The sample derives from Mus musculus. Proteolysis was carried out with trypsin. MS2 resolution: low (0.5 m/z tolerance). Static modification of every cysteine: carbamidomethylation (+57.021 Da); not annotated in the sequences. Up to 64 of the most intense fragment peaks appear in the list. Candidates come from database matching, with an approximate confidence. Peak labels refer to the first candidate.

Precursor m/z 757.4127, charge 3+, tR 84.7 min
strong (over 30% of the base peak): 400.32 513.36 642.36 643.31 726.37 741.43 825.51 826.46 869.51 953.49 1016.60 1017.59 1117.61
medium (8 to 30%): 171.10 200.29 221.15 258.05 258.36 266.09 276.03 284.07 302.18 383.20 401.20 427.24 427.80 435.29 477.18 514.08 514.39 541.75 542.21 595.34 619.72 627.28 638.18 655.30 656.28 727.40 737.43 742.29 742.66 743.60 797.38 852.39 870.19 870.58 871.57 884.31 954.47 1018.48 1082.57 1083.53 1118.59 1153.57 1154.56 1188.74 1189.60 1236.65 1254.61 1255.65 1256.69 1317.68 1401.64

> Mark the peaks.
825.51 = b8+, 642.36 = y5+, 741.43 = y6+, 869.51 = y7+, 826.46 = b8+ 13C, 726.37 = b7+, 1016.60 = y8+, 953.49 = b9+, 1117.61 = y9+, 513.36 = y4+, 1017.59 = y8+ 13C, 400.32 = y3+, 643.31 = y5+ 13C, 1118.59 = y9+ 13C, 1082.57 = b10+, 954.47 = b9+ 13C, 1317.68 = y11+, 171.10 = a2+, 742.29 = y6+ 13C, 727.40 = b7+ 13C, 1188.74 = y10+, 1083.53 = b10+ 13C, 655.30 = b6+, 1254.61 = b12+, 542.21 = b10++, 1153.57 = b11+, 1236.65 = b12-H2O+, 595.34 = y10++ or y16-H2O+++, 1401.64 = b13+, 383.20 = y3-NH3+, 435.29 = y7++

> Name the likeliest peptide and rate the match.
VVNRADAVQEATFQVELPRK (0.99)

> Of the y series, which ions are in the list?
y3, y4, y5, y6, y7, y8, y9, y10 and y11.

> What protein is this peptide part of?
Inter alpha-trypsin inhibitor, heavy chain 4 (Itih4, A6X935), residues 57 to 76.